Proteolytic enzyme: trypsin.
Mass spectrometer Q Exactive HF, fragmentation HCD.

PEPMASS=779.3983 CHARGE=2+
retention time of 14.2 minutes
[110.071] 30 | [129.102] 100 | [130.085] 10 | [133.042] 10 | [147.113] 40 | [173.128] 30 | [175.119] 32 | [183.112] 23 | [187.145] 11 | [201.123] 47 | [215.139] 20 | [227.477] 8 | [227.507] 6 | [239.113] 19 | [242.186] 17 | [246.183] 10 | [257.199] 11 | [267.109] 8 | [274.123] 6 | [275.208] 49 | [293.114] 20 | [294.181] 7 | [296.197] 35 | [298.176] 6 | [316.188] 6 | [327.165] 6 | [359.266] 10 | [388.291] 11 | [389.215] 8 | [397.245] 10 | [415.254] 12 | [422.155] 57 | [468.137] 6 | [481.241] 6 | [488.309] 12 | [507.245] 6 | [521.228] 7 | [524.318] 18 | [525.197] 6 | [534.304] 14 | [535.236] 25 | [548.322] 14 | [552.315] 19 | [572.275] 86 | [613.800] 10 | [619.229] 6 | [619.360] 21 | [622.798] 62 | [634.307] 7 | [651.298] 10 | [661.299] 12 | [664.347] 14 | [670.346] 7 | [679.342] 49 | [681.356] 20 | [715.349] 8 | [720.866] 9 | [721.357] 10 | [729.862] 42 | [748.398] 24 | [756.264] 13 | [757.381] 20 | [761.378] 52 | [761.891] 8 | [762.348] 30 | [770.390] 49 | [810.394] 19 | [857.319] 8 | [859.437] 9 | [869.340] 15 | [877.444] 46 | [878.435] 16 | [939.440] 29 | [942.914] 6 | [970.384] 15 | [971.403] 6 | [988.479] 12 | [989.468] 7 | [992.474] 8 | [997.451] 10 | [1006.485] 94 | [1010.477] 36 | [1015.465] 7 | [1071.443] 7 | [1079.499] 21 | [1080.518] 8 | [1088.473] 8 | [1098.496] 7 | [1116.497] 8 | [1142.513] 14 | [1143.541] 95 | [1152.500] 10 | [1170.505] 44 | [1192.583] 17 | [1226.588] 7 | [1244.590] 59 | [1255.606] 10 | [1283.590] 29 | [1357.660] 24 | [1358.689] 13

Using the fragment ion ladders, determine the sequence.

Precursor: m/z 779.3983; charge: 2+; neutral mass: 1556.782 Da.

y ladder, read from the C-terminal end, beginning with water plus a proton (19.018):
y1 147.113: +128.095 = K
y2 275.208: +128.095 = K
y3 388.291: +113.083 = L/I
y4 548.322: +160.031 = C(+57.02)
y5 619.360: +71.038 = A
y6 748.398: +129.038 = E
y7 877.444: +129.046 = E
y8 1006.485: +129.041 = E
y9 1143.541: +137.056 = H
y10 1244.590: +101.049 = T
y11 1357.660: +113.070 = L/I
What remains between the final y ion and the whole peptide (MH+)? 200.13 = a gap that could be L/I + S, or T + V

b series, reading in from the N-terminus, initial value a proton (1.007):
b2 201.123: +200.116 = a gap that could be L/I + S, or T + V
b4 415.254: +214.131 = a gap that could be L/I + T
b5 552.315: +137.061 = H
b6 681.356: +129.041 = E
b7 810.394: +129.038 = E
b8 939.440: +129.046 = E
b9 1010.477: +71.037 = A
b10 1170.505: +160.028 = C(+57.02)
b11 1283.590: +113.085 = L/I
Whole peptide (MH+, less water) minus the last b ion: 256.19 = tentatively K + K

Combined: (200.116 Da)LTHEEEAC[Carbamidomethyl]LKK. These steps give only the mass of each gap. Each L may be isoleucine.

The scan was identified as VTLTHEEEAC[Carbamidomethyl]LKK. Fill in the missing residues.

200.116 = VT (calculated 200.116)
Total: 1556.787 Da calculated, 1556.782 Da from the precursor.

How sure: firm
Assignments:
- 129.102: y1-18
- 1143.541: y9
- 1006.485: y8
- 572.275: y9^2
- 622.798: y10^2
- 1244.590: y10
- 275.208: y2
- 679.342: y11^2
- 770.390: prec-18^2
- 201.123: b2
- 877.444: y7
- 1170.505: b10
- 729.862: y12^2
- 147.113: y1
- 1010.477: b9
- 296.197: b3-18
- 173.128: a2
- 110.071: imm H
- 1283.590: b11
- 939.440: b8
- 748.398: y6
- 1357.660: y11
- 183.112: b2-18
- 619.360: y5
- 681.356: b6
- 215.139: internal TL
- 552.315: b5
- 810.394: b7
- 239.113: internal TH
- 524.318: a5
- 242.186: internal LK
- 534.304: b5-18
- 1142.513: a10
- 548.322: y4
- 415.254: b4
- 988.479: y8-18
- 187.145: internal TL-28
- 257.199: y2-18
- 388.291: y3
- 613.800: y10-18^2
- 1152.500: b10-18
- 397.245: b4-18
- 133.042: imm C(cam)
- 721.357: y12-17^2
- 130.085: y1-17
- 720.866: y12-18^2
- 859.437: y7-18
- 992.474: b9-18
- 267.109: internal HE
- 989.468: y8-17
- 1226.588: y10-18
- 274.123: internal C[Carbamidomethyl]L
- 316.188: internal TLT
- 481.241: internal LTHE
- 298.176: internal TLT-18